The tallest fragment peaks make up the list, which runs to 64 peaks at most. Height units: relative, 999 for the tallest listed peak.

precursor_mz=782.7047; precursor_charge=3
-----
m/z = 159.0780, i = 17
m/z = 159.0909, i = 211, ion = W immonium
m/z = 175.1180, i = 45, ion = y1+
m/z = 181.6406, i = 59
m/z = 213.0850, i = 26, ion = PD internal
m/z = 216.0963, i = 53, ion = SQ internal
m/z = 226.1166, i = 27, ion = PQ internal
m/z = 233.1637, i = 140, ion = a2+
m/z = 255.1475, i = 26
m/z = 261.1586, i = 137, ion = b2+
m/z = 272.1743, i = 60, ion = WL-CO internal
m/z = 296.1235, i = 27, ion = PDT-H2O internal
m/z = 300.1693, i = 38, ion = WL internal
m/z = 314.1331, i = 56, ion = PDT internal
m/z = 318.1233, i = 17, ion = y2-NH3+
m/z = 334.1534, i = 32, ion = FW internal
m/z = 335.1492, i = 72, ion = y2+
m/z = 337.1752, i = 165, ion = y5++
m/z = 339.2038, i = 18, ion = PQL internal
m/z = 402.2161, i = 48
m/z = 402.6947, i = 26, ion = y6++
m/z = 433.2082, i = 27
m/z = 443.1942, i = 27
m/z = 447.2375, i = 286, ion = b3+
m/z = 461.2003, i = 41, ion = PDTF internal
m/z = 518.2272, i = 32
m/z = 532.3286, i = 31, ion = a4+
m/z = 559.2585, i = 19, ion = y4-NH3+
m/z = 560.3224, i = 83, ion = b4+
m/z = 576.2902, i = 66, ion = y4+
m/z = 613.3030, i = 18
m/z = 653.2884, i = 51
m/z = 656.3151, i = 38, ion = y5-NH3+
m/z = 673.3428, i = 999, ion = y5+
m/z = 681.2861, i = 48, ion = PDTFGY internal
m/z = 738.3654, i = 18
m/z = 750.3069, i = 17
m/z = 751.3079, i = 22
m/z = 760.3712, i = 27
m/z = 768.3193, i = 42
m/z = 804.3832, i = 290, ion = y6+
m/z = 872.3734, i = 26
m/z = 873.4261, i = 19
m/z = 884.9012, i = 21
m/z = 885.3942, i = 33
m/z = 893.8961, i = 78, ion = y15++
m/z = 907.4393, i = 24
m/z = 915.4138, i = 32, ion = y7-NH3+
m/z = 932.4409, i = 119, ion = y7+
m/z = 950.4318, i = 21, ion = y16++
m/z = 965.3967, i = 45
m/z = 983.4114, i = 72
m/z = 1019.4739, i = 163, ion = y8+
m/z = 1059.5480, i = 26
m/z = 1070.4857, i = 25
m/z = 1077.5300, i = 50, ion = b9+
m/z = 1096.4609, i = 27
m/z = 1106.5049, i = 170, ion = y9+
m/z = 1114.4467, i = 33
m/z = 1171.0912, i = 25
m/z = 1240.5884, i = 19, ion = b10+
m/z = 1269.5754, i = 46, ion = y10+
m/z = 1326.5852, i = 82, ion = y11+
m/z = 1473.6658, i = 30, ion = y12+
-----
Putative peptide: IFWLPDTFGYSSQMPQLC(cam)R [99%]
Calculated mass: 2345.0973 Da | Intensity explained: 83% | Bonds covered: 14 of 18 | Protein match: Alpha-mannosidase (AMS1, P22855) | Protein positions: 406-424 | Organism: Saccharomyces cerevisiae | Neutral mass: 2345.092 Da

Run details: Source organism: Saccharomyces cerevisiae. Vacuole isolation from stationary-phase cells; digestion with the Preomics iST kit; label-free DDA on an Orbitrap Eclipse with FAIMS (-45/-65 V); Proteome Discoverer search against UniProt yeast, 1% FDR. Experimental condition: strain: BY4741; material: isolated vacuoles; genotype: vps35 deletion; time: stationary phase. For digestion, trypsin was used. Data were collected with HCD fragmentation on Orbitrap Eclipse.